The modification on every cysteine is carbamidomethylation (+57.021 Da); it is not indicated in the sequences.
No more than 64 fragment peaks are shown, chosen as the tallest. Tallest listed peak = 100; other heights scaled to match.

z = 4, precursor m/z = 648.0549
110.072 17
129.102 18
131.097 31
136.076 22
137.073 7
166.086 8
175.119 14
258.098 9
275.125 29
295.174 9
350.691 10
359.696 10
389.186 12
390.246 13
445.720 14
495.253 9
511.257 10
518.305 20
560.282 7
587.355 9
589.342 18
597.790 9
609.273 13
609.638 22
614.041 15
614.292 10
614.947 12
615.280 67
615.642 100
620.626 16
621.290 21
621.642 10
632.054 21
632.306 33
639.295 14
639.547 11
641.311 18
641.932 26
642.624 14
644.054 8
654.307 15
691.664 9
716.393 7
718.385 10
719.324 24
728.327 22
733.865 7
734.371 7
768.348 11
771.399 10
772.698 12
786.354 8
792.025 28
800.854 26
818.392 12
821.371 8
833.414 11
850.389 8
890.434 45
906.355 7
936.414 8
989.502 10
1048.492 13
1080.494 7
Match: HHGVM(+15.99)VGM(+15.99)NQKDAYVGDEAQSKR 99%
Modifications: oxidation on M5 and oxidation on M8
Monoisotopic mass: 2588.1860 Da
Bond coverage: 11 of 22
Residues the ladder does not order: G3-Q10, K11-A13, S21-K22
Explained peaks: 175.12 = y1, 390.25 = y3, 518.31 = y4, 589.34 = y5, 295.17 = y5^2+, 718.39 = y6, 359.70 = y6^2+, 833.41 = y7, 890.43 = y8, 445.72 = y8^2+, 989.50 = y9, 495.25 = y9^2+, 733.87 = y13^2+, 275.13 = b2, 719.32 = b13^2+, 800.85 = b14^2+, 850.39 = b15^2+, 936.41 = b17^2+, 350.69 = y6-H2O^2+, 632.05 = precursor-CH4SO^4+, 110.07 = imm(H), 136.08 = imm(Y), 632.31 = precursor-CH4SO^4+ 13C, 734.37 = y13^2+ 13C

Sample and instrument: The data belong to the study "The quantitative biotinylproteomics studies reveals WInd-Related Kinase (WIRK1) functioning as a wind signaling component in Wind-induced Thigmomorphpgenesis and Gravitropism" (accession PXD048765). The sample analysed here came from Arabidopsis thaliana. The instrument was Orbitrap Fusion Lumos.